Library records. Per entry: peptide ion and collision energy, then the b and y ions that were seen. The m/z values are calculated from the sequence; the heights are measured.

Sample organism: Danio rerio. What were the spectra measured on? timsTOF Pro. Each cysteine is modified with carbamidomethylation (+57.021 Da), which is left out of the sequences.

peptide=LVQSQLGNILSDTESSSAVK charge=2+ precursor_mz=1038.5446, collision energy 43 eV
213.160 24 b2
246.181 24 y2
317.218 28 y3
341.218 71 b3
404.250 45 y4
428.250 100 b4
491.282 16 y5
556.309 45 b5
578.314 8 y6
669.393 6 b6
707.357 27 y7
726.414 45 b7
808.405 26 y8
840.457 7 b8
923.432 8 y9
953.541 29 b9
1010.464 24 y10
1066.625 13 b10
1123.548 22 y11
1153.658 31 b11
1236.632 13 y12
1350.675 7 y13
1407.696 31 y14
1520.780 7 y15

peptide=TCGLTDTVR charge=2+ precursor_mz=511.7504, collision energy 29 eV
262.086 6 b2
274.187 6 y2
319.107 13 b3
375.235 20 y3
432.191 7 b4
490.262 43 y4
591.310 43 y5
704.394 33 y6
761.415 100 y7
848.382 3 b8
921.446 7 y8

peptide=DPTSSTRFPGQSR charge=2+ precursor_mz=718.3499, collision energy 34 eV
314.135 43 b3
390.210 34 y3
401.167 47 b4
447.231 48 y4
544.284 100 y5
589.246 14 b6
691.352 57 y6
745.348 63 b7
892.416 49 b8
948.501 11 y8
1223.613 48 y11

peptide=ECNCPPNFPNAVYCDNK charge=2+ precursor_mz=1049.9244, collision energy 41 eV
261.156 39 y2
376.183 64 y3
404.123 83 b3
536.213 94 y4
564.154 100 b4
661.207 88 b5
699.277 50 y5
798.345 41 y6
869.382 47 y7
872.303 77 b7
1019.371 41 b8
1080.478 33 y9

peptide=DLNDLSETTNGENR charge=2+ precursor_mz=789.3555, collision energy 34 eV
229.118 4 b2
289.162 23 y2
343.161 41 b3
418.204 26 y3
458.188 100 b4
475.226 22 y4
571.272 28 b5
589.269 24 y5
658.304 22 b6
690.317 32 y6
787.347 13 b7
791.364 57 y7
888.395 16 b8
920.407 24 y8
989.442 18 b9
1007.439 32 y9
1120.523 26 y10
1235.550 10 y11